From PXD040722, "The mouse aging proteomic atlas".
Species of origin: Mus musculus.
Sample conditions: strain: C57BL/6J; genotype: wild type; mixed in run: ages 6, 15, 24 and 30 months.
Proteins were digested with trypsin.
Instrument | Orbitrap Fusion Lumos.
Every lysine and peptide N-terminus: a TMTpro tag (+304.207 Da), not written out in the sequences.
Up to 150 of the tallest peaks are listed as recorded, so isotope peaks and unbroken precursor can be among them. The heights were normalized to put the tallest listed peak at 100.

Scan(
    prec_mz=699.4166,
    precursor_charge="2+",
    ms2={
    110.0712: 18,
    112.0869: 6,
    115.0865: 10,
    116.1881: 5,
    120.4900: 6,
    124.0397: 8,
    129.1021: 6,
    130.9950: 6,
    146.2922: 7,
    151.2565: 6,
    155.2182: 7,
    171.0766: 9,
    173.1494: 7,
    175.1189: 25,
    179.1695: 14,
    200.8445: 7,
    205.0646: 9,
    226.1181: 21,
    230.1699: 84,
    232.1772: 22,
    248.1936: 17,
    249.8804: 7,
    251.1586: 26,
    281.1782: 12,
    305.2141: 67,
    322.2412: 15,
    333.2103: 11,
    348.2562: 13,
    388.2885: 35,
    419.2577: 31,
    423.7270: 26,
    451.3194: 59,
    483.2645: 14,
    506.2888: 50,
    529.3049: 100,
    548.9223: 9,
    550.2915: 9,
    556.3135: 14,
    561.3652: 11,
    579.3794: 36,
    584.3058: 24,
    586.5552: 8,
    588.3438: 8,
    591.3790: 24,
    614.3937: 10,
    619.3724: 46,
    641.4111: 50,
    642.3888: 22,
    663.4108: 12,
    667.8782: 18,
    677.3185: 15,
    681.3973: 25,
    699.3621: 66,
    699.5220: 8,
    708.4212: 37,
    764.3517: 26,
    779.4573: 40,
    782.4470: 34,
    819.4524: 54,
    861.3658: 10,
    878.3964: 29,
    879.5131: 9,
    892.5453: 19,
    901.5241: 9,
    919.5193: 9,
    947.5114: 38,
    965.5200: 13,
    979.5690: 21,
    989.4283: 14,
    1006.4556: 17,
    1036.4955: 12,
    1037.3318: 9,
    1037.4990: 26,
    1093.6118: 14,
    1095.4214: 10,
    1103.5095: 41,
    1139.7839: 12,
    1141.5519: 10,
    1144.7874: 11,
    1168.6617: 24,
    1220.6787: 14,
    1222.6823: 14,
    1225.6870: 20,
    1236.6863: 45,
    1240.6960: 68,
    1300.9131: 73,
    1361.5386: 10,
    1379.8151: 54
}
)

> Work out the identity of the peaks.
305.2141 whole tag, 451.3194 y1, 819.4524 b5, 506.2888 b2, 619.3724 b3, 779.4573 y4, 947.5114 b6, 708.4212 y3, 579.3794 y2, 419.2577 b1, 591.3790 a3, 979.5690 y6, 892.5453 y5, 561.3652 y2-H2O, 919.5193 a6

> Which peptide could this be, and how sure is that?
NSLAEQK (confidence 99%)